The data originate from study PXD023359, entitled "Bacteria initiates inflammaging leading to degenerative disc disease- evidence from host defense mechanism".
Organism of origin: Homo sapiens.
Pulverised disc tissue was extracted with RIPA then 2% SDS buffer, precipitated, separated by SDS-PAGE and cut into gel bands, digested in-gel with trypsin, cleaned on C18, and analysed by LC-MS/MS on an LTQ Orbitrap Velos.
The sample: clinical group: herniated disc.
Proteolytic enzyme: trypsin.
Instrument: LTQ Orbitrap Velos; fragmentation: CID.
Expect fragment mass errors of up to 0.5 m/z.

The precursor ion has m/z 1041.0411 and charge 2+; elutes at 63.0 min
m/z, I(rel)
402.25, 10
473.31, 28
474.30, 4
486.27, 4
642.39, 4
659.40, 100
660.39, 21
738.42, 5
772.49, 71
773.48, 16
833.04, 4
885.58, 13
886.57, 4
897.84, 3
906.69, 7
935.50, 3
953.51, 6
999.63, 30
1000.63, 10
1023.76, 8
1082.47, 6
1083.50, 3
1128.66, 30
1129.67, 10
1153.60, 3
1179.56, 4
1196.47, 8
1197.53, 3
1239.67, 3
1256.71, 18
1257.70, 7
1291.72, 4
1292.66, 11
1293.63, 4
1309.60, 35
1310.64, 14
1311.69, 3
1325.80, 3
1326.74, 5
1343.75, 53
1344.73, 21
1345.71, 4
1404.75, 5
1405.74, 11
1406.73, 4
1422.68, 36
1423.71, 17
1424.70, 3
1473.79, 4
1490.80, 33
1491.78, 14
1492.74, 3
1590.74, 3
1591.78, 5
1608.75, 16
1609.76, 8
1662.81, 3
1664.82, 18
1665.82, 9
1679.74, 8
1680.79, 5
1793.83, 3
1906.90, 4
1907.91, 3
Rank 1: LGVFC(pam)FSQENIIWANLR
Confidence: 0.90
Modified residues: propionamide on C5 | Formula: C96H145N25O25S | Calculated mass: 2080.0564 Da | Precursor mass error: +5.4 ppm | Share of listed intensity explained: 96% | Bonds covered: 13 of 16 | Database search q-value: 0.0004 | Protein's organism: Homo sapiens | Precursor neutral mass: 2080.068 Da
Fragment annotation:
y3	402.25
y4	473.31
y5	659.40
y6	772.49
y7	885.58
y8	999.63
y9	1128.66
y10	1256.71
y11	1343.75
y12	1490.80
y13	1664.82
y13^2	833.04
y14^2	906.69
b6	738.42
b8	953.51
b9	1082.47
b10	1196.47
b11	1309.60
b12	1422.68
b13	1608.75
b14	1679.74
b16	1906.90
y5-17	642.39
y10-17	1239.67
y11-18	1325.80
y11-17	1326.74
y12-17	1473.79
b8-18	935.50
b10-17	1179.56
b11-18	1291.72
b11-17	1292.66
b12-18	1404.75
b12-17	1405.74
b13-18	1590.74
b13-17	1591.78
b14-17	1662.81
y4+i	474.30
y5+i	660.39
y6+i	773.48
y7+i	886.57
y8+i	1000.63
b9+i	1083.50
y9+i	1129.67
b10+i	1197.53
y10+i	1257.70
b11-17+i	1293.63
b11+i	1310.64
y11+i	1344.73
b12-17+i	1406.73
b12+i	1423.71
y12+i	1491.78
b13+i	1609.76
y13+i	1665.82
b14+i	1680.79
b16+i	1907.91